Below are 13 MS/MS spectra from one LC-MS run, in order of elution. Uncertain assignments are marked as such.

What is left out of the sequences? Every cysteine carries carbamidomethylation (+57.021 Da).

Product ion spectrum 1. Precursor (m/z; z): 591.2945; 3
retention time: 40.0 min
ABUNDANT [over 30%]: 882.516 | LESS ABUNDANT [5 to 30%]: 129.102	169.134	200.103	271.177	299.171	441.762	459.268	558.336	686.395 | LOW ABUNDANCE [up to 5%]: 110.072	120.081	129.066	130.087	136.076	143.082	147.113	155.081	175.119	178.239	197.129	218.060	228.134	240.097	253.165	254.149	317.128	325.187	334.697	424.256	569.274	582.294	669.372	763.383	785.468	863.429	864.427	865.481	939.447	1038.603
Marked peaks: 110.072 imm H, 120.081 imm F, 129.102 y_1-H2O+, 130.087 y_1-NH3+, 147.113 y_1+, 197.129 y_3++, 240.097 b_2-H2O+
Matches:
- EQLHTIHMNGSEVFK with an M+2 precursor (tentative)

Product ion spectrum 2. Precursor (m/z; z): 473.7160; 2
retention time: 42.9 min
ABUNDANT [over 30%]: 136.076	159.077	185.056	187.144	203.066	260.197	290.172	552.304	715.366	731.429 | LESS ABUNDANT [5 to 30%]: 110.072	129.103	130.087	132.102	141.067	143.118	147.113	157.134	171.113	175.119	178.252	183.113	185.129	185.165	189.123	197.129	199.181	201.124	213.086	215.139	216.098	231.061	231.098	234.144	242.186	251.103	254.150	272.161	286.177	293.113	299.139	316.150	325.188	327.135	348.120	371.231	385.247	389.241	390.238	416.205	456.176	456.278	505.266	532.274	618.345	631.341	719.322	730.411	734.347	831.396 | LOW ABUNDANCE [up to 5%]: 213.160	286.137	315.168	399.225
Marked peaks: 129.103 y_1-H2O+, 130.087 y_1-NH3+, 136.076 imm Y, 147.113 y_1+, 203.066 a_2+, 231.061 b_2+, 242.186 y_2-H2O+, 260.197 y_2+, 371.231 y_3-H2O+, 389.241 y_3+, 456.176 internal-YYE, 552.304 y_4+, 715.366 y_5+
Matches:
- DDYYELK with an M+1 precursor (firm)

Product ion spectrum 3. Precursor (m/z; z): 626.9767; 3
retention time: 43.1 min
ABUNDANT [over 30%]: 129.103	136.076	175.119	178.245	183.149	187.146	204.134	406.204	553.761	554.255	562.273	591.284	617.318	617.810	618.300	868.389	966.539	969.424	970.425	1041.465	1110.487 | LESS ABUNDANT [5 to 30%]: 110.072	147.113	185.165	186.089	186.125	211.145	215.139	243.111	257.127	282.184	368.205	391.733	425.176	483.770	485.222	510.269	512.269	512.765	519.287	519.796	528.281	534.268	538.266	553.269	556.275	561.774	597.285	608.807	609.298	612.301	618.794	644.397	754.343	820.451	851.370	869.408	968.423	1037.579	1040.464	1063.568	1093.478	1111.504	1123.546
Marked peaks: 136.076 imm Y, 175.119 y_1+, 257.127 internal-AGQ, 406.204 y_4+, 425.176 b_5-H2O+, 528.281 a_6+, 534.268 y_5+, 538.266 b_6-H2O+, 556.275 b_6+, 591.284 y_6+, 754.343 y_7+, 851.370 y_8-NH3+, 868.389 y_8+, 1093.478 y_11-NH3+, 1110.487 y_11+
Matches:
- EAGQGIIVGGQNYGQGSSR with an M+1 precursor (good)

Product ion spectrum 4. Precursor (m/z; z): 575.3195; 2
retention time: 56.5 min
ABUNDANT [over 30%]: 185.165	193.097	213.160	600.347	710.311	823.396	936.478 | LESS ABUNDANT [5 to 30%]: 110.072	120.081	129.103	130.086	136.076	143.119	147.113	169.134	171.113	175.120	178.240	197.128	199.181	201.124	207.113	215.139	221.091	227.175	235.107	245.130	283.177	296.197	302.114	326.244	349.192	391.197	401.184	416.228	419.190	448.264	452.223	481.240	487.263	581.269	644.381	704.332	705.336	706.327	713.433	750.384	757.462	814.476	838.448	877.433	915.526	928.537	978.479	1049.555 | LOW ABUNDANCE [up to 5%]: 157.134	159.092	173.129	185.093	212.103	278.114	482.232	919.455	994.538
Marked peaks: 136.076 imm Y, 175.120 y_1+, 185.165 a_2+, 199.181 internal-IL-CO, 213.160 b_2+, 227.175 internal-IL, 278.114 internal-NY, 326.244 b_3+, 452.223 y_3+, 581.269 y_4+, 710.311 y_5+, 823.396 y_6+, 919.455 y_7-NH3+, 936.478 y_7+, 1049.555 y_8+
Matches:
- VILLEENYR with an M+1 precursor (firm)

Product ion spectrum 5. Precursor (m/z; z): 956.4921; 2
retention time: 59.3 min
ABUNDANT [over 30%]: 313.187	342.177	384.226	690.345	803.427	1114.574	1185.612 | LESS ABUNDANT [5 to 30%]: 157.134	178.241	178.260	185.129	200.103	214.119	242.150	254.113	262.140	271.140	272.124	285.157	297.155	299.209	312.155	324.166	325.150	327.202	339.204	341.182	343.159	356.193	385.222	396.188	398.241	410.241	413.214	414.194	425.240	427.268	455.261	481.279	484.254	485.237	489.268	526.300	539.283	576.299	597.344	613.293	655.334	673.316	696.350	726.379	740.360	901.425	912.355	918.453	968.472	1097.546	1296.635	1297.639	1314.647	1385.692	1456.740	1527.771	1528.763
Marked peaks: 157.134 a_2+, 185.129 b_2+, 200.103 internal-QA, 214.119 internal-AAA, 242.150 internal-IQ, 254.113 internal-AAE-H2O, 262.140 y_2+, 271.140 internal-QAA, 272.124 internal-AAE, 285.157 internal-AAAA, 312.155 internal-PVD, 313.187 b_3+, 342.177 internal-QAAA, 343.159 internal-DLN, 384.226 b_4+, 425.240 internal-PVDL, 427.268 a_5+, 455.261 b_5+, 489.268 y_4+, 526.300 b_6+, 539.283 internal-PVDLN, 576.299 y_5+, 673.316 y_6-NH3+, 690.345 y_6+, 726.379 b_8+, 803.427 y_7+, 901.425 y_8-NH3+, 918.453 y_8+, 1097.546 y_10-NH3+, 1114.574 y_10+, 1185.612 y_11+, 1296.635 y_12-H2O+, 1297.639 y_12-NH3+, 1314.647 y_12+, 1385.692 y_13+, 1456.740 y_14+, 1527.771 y_15+, 1528.763 y_15+ isotope
Matches:
- AIQAAAAEAPVDLNSNLDK with an M+1 precursor (firm)

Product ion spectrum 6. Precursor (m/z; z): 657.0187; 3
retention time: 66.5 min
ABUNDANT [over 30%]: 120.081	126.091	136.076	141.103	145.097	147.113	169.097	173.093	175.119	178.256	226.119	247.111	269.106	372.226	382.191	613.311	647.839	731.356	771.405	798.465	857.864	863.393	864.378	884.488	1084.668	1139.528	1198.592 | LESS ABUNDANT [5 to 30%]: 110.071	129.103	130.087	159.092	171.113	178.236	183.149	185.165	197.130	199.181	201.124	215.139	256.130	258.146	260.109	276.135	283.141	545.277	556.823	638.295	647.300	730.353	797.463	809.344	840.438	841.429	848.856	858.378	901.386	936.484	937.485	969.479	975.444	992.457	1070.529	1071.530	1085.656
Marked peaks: 110.071 imm H, 120.081 imm F, 129.103 y_1-H2O+, 130.087 y_1-NH3+, 147.113 y_1+, 258.146 y_2-H2O+, 269.106 b_2+, 382.191 b_3+, 771.405 y_7+, 884.488 y_8+, 937.485 b_10+, 1071.530 y_10-NH3+
Matches:
- MHILVTGAGGFIGSHLTEK with an M+1 precursor (good)

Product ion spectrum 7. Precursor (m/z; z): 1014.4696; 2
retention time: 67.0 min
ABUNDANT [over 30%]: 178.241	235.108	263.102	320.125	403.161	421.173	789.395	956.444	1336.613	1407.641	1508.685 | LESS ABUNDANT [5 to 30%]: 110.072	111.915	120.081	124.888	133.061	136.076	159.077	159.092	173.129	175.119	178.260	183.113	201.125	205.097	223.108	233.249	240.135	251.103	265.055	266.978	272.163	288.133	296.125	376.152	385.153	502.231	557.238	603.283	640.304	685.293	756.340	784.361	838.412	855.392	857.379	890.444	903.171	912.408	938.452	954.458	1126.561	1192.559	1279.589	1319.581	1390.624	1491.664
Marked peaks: 110.072 imm H, 120.081 imm F, 133.061 y_1+, 136.076 imm Y, 159.077 internal-GT, 173.129 internal-TV-CO, 183.113 internal-TV-H2O, 201.125 internal-TV, 205.097 internal-FG, 223.108 internal-SY-CO, 235.108 a_2+, 251.103 internal-SY, 263.102 b_2+, 272.163 internal-VTA, 296.125 y_2+, 320.125 b_3+, 403.161 b_4-H2O+, 421.173 b_4+, 502.231 b_5-H2O+, 603.283 b_6-H2O+, 640.304 y_12++, 789.395 y_7+, 890.444 y_8+, 1192.559 y_11+, 1279.589 y_12+, 1319.581 y_13-NH3+, 1336.613 y_13+, 1390.624 y_14-NH3+, 1407.641 y_14+, 1491.664 y_15-NH3+, 1508.685 y_15+
Matches:
- DFGTVTAGSSNTTHVGISYN (firm)

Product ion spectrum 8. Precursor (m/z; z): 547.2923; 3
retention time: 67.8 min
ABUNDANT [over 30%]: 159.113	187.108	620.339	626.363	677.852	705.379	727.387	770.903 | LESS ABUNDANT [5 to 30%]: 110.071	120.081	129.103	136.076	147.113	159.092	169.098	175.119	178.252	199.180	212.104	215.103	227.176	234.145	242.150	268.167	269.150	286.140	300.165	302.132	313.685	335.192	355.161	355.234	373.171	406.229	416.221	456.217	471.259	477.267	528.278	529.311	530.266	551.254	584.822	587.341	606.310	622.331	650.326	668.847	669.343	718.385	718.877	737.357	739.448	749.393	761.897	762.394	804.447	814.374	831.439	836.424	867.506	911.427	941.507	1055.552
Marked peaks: 110.071 imm H, 129.103 y_1-H2O+, 147.113 y_1+, 159.113 a_2+, 169.098 b_2-H2O+, 187.108 b_2+, 215.103 internal-VD, 234.145 y_2+, 268.167 b_3-H2O+, 286.140 internal-VDA, 335.192 y_3+, 373.171 internal-SVDA, 406.229 y_4+, 471.259 y_9++, 477.267 y_5+, 528.278 y_10++, 584.822 y_11++, 606.310 y_6+, 620.339 y_12++, 668.847 y_13-H2O++, 669.343 y_13-NH3++, 677.852 y_13++, 705.379 y_7+, 718.385 y_14-H2O++, 718.877 y_14-NH3++, 727.387 y_14++, 761.897 y_15-H2O++, 762.394 y_15-NH3++, 770.903 y_15++, 804.447 y_8+, 836.424 b_8+, 941.507 y_9+, 1055.552 y_10+
Matches:
- VSVDALNHVVEAATSK (firm)

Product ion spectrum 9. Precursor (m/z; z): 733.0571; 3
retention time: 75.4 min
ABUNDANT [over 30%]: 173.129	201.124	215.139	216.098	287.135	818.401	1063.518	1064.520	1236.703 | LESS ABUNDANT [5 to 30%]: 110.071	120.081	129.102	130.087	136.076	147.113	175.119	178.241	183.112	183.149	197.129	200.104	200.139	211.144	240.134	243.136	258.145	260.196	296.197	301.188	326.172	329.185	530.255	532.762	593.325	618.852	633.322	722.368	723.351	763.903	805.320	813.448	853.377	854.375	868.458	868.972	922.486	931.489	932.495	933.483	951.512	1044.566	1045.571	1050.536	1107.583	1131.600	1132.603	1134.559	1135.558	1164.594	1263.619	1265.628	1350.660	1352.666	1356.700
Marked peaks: 110.071 imm H, 175.119 y_1+, 215.139 a_2+, 243.136 b_2+, 633.322 y_5+, 818.401 y_7+, 868.458 y_16-NH3++, 931.489 y_8+, 932.495 y_8+ isotope, 1044.566 y_9+, 1045.571 y_9+ isotope, 1131.600 y_10+, 1132.603 y_10+ isotope
Matches:
- ELAQQVGISHSLIGQIETDR with an M+3 precursor (good)

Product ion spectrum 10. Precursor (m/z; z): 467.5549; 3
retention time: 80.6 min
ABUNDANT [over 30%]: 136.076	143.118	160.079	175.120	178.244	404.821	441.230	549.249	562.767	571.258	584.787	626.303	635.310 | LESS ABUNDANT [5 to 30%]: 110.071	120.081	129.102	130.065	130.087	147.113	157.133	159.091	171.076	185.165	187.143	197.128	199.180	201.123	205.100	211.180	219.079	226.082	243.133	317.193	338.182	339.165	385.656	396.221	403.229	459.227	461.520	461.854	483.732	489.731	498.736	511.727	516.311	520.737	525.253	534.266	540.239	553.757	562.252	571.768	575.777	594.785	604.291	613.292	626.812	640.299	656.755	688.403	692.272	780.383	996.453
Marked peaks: 129.102 y_1-H2O+, 130.087 y_1-NH3+, 147.113 y_1+, 205.100 a_2+, 441.230 y_7++, 525.253 y_9-H2O++, 534.266 y_9++, 575.777 y_10-H2O++, 584.787 y_10++, 626.303 y_11-H2O++, 635.310 y_11++
Matches:
- MTTADMLPIIEK with a calcium ion in place of two protons (+37.947 Da) (unlocalised) (good)

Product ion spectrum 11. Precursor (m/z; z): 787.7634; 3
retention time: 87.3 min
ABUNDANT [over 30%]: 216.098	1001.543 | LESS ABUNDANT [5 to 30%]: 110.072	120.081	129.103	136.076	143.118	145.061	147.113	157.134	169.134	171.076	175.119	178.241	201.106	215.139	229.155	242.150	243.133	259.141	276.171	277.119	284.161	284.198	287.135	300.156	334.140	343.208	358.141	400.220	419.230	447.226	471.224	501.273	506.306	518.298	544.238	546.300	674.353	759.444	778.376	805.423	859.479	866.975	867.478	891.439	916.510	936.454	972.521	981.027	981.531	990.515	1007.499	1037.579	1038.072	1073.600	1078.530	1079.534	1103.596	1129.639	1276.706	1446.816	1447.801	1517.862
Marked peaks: 120.081 imm F, 136.076 imm Y, 145.061 b_2+, 175.119 y_1+, 215.139 internal-LE-CO, 216.098 b_3+, 242.150 internal-AGL, 243.133 internal-LE, 259.141 a_4+, 276.171 internal-FK, 287.135 b_4+, 300.156 internal-GEI, 343.208 y_3+, 400.220 b_5+, 501.273 y_9++, 805.423 y_7+, 866.975 y_16++, 867.478 y_16++ isotope, 916.510 y_17++, 972.521 y_18-NH3++, 981.027 y_18++, 981.531 y_18++ isotope, 1001.543 y_9+, 1037.579 y_19++, 1038.072 y_19++ isotope, 1129.639 y_10+, 1276.706 y_11+, 1446.816 y_13+, 1517.862 y_14+
Matches:
- SGAALEVNTAGLFKPVGEIYPAR with an M+1 precursor (firm)

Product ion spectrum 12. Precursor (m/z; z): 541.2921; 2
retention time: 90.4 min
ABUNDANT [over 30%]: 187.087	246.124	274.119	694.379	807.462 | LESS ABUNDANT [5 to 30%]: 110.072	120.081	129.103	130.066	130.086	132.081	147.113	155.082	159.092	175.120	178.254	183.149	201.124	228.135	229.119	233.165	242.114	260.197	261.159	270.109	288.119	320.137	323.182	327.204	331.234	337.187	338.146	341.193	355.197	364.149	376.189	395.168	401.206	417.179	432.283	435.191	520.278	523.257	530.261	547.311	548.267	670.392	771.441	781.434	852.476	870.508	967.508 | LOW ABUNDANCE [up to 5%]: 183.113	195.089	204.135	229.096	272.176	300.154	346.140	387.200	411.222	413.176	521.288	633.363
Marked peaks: 120.081 imm F, 129.103 y_1-H2O+, 130.086 y_1-NH3+, 147.113 y_1+, 159.092 imm W, 233.165 internal-LF-CO, 246.124 a_2+, 260.197 y_2+, 261.159 internal-LF, 270.109 internal-DTA-H2O, 274.119 b_2+, 288.119 internal-DTA, 331.234 y_3+, 346.140 internal-FDT-H2O, 364.149 internal-FDT, 376.189 internal-LFD, 387.200 b_3+, 401.206 internal-DTAL, 432.283 y_4+, 435.191 internal-FDTA, 547.311 y_5+, 694.379 y_6+, 807.462 y_7+
Matches:
- SWLFDTALK with an M+1 precursor (firm)

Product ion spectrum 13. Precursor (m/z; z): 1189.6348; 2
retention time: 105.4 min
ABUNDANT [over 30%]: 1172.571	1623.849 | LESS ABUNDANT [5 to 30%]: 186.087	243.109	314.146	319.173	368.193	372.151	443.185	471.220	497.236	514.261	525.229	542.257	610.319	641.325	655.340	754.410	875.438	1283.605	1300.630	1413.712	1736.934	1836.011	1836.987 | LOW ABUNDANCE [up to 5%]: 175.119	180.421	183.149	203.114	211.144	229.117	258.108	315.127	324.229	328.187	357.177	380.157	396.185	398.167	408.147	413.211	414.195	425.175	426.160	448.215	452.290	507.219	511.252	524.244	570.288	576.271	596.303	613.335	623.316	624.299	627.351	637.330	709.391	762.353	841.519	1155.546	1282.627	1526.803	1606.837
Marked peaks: 175.119 y_1+, 183.149 internal-LP-CO, 186.087 b_3+, 211.144 internal-LP, 229.117 internal-EV, 243.109 internal-GGQ, 258.108 internal-QE, 314.146 b_4+, 319.173 y_3+, 324.229 internal-LPI, 328.187 internal-EVV, 357.177 internal-QEV, 372.151 internal-GGQE, 414.195 internal-GQEV, 425.175 b_5-H2O+, 426.160 b_5-NH3+, 443.185 b_5+, 448.215 y_4+, 452.290 internal-PIIQ, 514.261 a_6+, 524.244 b_6-H2O+, 525.229 b_6-NH3+, 542.257 b_6+, 576.271 y_5+, 613.335 a_7+, 623.316 b_7-H2O+, 624.299 b_7-NH3+, 641.325 b_7+, 754.410 b_8+, 762.353 y_6+, 875.438 y_7+, 1155.546 y_10-NH3+, 1172.571 y_10+, 1282.627 y_11-H2O+, 1283.605 y_11-NH3+, 1300.630 y_11+, 1413.712 y_12+, 1526.803 y_13+, 1606.837 y_14-NH3+, 1623.849 y_14+, 1736.934 y_15+, 1836.011 y_16+
Matches:
- AGGQEVVLPIIQPAELWQESGR with an M+1 precursor (firm)

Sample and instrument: The analysed material came from Moorella thermoacetica ATCC 39073. Experimental condition: strain: ATCC 39073. Peptides were produced with trypsin as the protease. The fragmentation method was HCD, and the measurements were made on Orbitrap Fusion Lumos.